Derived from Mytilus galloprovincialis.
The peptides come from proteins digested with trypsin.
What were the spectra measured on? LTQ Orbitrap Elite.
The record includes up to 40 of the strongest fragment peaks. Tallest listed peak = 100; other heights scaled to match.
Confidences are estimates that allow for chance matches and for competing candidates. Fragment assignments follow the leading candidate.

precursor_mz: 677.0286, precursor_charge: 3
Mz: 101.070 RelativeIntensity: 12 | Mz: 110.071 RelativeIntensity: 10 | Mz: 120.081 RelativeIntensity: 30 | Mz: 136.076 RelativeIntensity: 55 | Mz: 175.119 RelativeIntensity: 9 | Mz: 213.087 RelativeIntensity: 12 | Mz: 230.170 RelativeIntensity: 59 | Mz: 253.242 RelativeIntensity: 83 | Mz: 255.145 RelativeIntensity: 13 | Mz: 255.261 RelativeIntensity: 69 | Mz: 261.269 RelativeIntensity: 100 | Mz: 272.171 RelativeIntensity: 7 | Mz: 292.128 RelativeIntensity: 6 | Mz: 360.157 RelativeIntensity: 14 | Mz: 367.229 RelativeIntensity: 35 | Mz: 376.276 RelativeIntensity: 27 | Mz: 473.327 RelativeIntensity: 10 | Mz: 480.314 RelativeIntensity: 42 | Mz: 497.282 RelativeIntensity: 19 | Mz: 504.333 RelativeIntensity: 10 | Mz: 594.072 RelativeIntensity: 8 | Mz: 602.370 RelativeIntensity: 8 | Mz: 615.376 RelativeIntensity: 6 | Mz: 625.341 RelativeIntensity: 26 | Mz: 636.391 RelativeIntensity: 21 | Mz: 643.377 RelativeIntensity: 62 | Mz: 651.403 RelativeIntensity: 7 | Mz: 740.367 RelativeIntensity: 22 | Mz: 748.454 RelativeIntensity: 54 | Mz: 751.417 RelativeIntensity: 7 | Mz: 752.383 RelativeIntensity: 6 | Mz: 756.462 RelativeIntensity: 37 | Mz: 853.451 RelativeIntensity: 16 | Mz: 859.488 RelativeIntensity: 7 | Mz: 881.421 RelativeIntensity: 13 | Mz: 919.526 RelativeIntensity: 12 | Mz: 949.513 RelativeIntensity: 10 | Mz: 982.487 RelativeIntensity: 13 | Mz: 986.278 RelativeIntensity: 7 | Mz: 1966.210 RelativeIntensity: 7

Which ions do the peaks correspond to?
175.12 y1+ +R; 272.17 y2+ +P; 497.28 y5+ +PGA; 625.34 y6+ +Q; 740.37 y7+ +D; 853.45 y8+ +L; 982.49 y9+ +E; 367.23 b1+ +[+229.1629]-H; 480.31 b2+ +I; 643.38 b3+ +Y; 756.46 b4+ +I; 919.53 b5+ +Y; 255.15 y2-NH3+; 615.38 a3+; 101.07 imm(Q); 110.07 imm(H); 136.08 imm(Y); 230.17 tag ion

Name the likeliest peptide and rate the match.
* [+229.1629]-HIYIYQELDQPGAPR (99%)

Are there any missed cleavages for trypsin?
No, none.

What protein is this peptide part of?
DNA helicase (MGAL_10B081820, A0A8B6G8E2), residues 94 to 108.

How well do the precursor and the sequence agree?
Compared with the calculated m/z (677.0283), the error amounts to +0.4 ppm.

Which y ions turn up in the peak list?
y1, y2, y5, y6, y7, y8 and y9.